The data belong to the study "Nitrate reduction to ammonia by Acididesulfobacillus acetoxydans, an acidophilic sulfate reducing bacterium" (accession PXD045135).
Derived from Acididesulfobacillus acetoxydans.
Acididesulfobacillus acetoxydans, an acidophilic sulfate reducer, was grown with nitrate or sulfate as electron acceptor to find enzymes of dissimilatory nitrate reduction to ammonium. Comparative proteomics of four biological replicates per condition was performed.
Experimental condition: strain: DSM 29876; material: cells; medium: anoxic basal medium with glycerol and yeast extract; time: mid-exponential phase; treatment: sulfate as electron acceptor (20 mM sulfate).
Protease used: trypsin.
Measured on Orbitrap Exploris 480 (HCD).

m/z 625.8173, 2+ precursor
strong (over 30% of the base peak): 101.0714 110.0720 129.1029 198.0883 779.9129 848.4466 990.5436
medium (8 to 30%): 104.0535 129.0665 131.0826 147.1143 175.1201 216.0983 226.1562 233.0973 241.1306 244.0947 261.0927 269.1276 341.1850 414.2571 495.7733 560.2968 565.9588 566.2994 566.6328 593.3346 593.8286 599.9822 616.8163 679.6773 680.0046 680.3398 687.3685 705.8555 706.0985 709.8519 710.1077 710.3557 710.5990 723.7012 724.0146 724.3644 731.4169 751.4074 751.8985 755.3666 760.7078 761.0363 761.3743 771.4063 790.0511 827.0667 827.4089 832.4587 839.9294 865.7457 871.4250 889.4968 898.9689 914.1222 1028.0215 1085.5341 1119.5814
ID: METGTWERIK (0.99)
Formula: C54H87N15O17S
Error: +6.0 ppm
Explained intensity: 22%
Bond coverage: 6 of 9
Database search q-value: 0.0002
Protein match: Cyclic pyranopterin monophosphate synthase (moaC, A0A8S0WX52)
Residues: 35-44
Species: Acididesulfobacillus acetoxydans
Ion assignments: {"y1+": 147.11, "y5+": 731.42, "y6+": 832.46, "y7+": 889.50, "y8+": 990.54, "y8++": 495.77, "y9+": 1119.58, "y9++": 560.30, "b2+": 261.09, "y1-H2O+": 129.10, "a2+": 233.10, "precursor-H2O++": 616.82, "immonium M": 104.05}